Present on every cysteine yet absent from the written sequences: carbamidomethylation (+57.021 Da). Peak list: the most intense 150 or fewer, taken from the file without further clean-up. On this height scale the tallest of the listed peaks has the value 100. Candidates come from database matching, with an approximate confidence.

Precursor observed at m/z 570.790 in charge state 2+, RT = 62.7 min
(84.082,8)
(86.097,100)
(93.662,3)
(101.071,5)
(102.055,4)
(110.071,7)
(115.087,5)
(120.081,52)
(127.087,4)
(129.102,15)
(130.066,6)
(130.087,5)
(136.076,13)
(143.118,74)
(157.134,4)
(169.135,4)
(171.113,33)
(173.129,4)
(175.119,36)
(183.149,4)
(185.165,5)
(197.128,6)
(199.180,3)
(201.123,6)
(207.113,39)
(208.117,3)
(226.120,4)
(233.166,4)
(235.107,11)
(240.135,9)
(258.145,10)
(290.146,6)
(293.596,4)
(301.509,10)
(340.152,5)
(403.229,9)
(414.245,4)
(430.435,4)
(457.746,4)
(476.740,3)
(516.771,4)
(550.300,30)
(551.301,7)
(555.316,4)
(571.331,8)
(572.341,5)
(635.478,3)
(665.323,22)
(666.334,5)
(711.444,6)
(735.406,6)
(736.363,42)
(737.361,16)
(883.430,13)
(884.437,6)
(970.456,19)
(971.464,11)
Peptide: GLSFADFLDR (confidence 99%)
Protein: NUDIX domain-containing protein (OGH68_20040, A0ABY6I956); Position in protein: 146-155; Organism: Streptomyces peucetius; Residues whose order the peaks leave open: G1-L2
Identified fragments: immonium L/I (86.097), immonium F (120.081), a2 (143.118), b2 (171.113), int(LS-CO) (173.129), y1 (175.119), int(LS) (201.123), int(SF-CO) (207.113), int(SF-CO) 13C (208.117), int(SF) (235.107), b3-H2O (240.135), b3 (258.145), y2 (290.146), y3 (403.229), y4 (550.300), y4 13C (551.301), y5 (665.323), y6 (736.363), y6 13C (737.361), y7 (883.430), y7 13C (884.437), y8 (970.456), y8 13C (971.464)

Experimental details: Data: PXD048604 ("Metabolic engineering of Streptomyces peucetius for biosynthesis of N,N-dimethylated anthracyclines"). Biological source: Streptomyces peucetius subsp. caesius. For digestion, trypsin was used. Fragmentation by HCD; spectra measured on Q Exactive HF.